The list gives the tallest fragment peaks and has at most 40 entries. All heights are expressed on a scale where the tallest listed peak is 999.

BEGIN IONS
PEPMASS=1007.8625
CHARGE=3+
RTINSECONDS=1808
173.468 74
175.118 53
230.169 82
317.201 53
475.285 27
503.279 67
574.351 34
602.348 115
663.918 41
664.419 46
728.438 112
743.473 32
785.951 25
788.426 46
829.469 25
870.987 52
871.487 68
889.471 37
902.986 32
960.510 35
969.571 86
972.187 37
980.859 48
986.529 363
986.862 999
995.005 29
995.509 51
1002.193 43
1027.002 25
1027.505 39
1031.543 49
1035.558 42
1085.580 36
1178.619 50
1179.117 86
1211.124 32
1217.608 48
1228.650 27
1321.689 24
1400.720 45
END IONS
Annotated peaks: 175.118 = y1+ +R, 743.473 = y7+, 969.571 = y9+ +PE, 663.918 = y10++ +K(tmt), 728.438 = y11++ +E, 785.951 = y12++ +D, 829.469 = y13++ +S, 902.986 = y14++ +M(ox), 317.201 = b1+ +(tmt)-S, 503.279 = b2+ +W, 602.348 = b3+ +V, 788.426 = b4+ +W, 889.471 = b5+ +T, 960.510 = b6+ +A, 1031.543 = b7+ +A, 1217.608 = b9+ +AD, 1027.002 = b14++, 870.987 = y14-CH4SO++, 475.285 = a2+, 574.351 = a3+, 986.529 = prec-CH4SO+++, 1002.193 = prec-NH3+++, 230.169 = whole tag, 664.419 = y10++ isotope, 871.487 = y14-CH4SO++ isotope, 986.862 = prec-CH4SO+++ isotope, 1027.505 = b14++ isotope
Assignment: (tmt)-SWVWTAAADM(ox)SDEK(tmt)PEAVTLAIR [very strong, 99%]
PTMs: a TMT 6/10/11-plex tag on the N-terminus, oxidation on M10 and a TMT 6/10/11-plex tag on K14; Molecular formula: C129[13C]8H215N31[15N]2O41S; Bond coverage: 15 of 22; Species: Chaetomium thermophilum; Neutral mass: 3020.566 Da; Order not shown by the fragments: A8-D9, P15-E16, A17-I22

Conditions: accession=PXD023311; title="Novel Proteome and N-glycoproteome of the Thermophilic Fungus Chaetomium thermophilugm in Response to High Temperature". The sample was prepared from Thermochaetoides thermophila. Sample details: strain: CGMCC 3.17990; material: mycelium; medium: CCM medium; time: 3 days growth; temperature: 30, 50 and 55 °C mixed in one TMT set; fraction: 5. Protein digestion was performed with trypsin. Spectra from Q Exactive Plus, fragmentation method HCD.